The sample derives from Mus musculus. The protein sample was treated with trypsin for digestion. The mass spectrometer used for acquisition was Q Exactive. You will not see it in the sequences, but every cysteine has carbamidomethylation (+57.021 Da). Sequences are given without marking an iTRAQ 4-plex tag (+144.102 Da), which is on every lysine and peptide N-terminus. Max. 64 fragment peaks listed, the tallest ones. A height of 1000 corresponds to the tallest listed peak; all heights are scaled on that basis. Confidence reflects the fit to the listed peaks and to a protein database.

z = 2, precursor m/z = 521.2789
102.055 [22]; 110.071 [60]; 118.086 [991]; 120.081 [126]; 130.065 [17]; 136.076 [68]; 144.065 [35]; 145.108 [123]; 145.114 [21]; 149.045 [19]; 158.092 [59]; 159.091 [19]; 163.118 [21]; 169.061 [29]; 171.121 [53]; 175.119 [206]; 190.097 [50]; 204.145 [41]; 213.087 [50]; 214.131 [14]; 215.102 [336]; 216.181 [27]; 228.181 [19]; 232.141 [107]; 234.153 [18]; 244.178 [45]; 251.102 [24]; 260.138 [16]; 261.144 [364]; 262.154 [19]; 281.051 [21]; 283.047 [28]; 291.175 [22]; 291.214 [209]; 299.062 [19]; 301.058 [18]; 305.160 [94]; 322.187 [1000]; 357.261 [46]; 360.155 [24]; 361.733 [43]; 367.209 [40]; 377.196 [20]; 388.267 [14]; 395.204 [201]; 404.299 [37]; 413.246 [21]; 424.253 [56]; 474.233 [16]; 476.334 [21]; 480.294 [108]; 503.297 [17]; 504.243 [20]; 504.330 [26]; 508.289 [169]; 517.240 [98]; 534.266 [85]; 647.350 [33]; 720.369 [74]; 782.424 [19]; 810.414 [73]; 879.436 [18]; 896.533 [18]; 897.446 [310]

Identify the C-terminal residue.
Arginine [R].

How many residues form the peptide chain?
The peptide is 7 residues long.

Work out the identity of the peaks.
y1 +R 175.119, y2 +F 322.187, y4 +PD 534.266, y5 +L 647.350, y6 +Y 810.414, b1 +S 232.141, b2 +Y 395.204, b3 +L 508.289, b5 +PD 720.369, y1-NH3 158.092, y2-NH3 305.160, y4-NH3 517.240, b2-H2O 377.196, a1 204.145, a2 367.209, a3 480.294, PD internal 213.087, PDF internal 360.155, imm F 120.081, imm Y 136.076, intact tag 145.108

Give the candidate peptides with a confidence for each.
#1 SYLPDFR	99%